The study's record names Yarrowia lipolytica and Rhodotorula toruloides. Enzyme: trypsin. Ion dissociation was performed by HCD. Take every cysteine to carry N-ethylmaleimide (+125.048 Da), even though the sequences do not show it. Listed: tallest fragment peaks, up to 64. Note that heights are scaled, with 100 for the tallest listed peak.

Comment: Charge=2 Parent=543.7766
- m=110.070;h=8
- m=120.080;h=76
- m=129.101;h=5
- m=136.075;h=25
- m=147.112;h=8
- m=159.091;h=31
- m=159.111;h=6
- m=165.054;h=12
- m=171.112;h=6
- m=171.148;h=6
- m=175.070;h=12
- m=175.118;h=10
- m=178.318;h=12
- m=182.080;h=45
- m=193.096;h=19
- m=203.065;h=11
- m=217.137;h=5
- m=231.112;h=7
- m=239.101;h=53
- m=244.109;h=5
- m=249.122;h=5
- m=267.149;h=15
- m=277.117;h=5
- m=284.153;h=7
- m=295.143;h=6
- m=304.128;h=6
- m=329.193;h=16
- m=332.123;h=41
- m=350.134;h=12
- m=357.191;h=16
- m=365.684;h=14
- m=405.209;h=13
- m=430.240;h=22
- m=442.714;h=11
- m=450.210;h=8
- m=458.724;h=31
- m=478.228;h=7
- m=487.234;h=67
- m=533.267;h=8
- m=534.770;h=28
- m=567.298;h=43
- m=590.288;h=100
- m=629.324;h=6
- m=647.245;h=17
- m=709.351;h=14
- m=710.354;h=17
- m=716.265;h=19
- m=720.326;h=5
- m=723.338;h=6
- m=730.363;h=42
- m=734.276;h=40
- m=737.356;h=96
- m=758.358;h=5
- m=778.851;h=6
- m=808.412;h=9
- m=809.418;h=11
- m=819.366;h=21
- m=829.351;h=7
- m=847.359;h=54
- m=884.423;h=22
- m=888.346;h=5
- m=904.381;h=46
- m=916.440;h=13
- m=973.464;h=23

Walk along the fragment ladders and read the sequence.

A neutral mass of 1085.539 Da follows from the precursor at m/z 543.7766 with charge 2+.

Reading from the C-terminal end, the y series starts at water plus a proton (19.018):
y1 175.118: +156.100 = R
y3 329.193: +154.075 = possibly G + P
y4 430.240: +101.047 = T
y5 567.298: +137.058 = H
y6 730.363: +163.065 = Y
y7 916.440: +186.077 = W
y8 973.464: +57.024 = G
Subtract the last y ion from the whole peptide (MH+): 113.08 = L/I

b ladder, read from the N-terminal end, beginning with a proton (1.007):
b2 171.112: +170.105 = possibly A + V, or G + L/I
b3 357.191: +186.079 = W
b ion 758.358: +401.167 = a gap (residues unknown)
MH+ less water exceeds the last b ion by 310.18, corresponding to a gap (residues unknown)

From these steps alone: LGWYHT[154.075]R. L = Leu or Ile.

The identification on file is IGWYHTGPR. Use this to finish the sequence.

154.075: GP, 154.074 by calculation
Calculated mass 1085.541 Da; observed 1085.539 Da.

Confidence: 99%
Matched peaks: 110.070: immonium H | 136.075: immonium Y | 159.091: immonium W | 171.112: b2 | 175.118: y1 | 284.153: y5 2+ | 329.193: y3 | 357.191: b3 | 365.684: y6 2+ | 430.240: y4 | 450.210: y7-NH3 2+ | 458.724: y7 2+ | 478.228: y8-H2O 2+ | 487.234: y8 2+ | 534.770: parent-H2O 2+ | 567.298: y5 | 730.363: y6 | 758.358: b6 | 916.440: y7 | 973.464: y8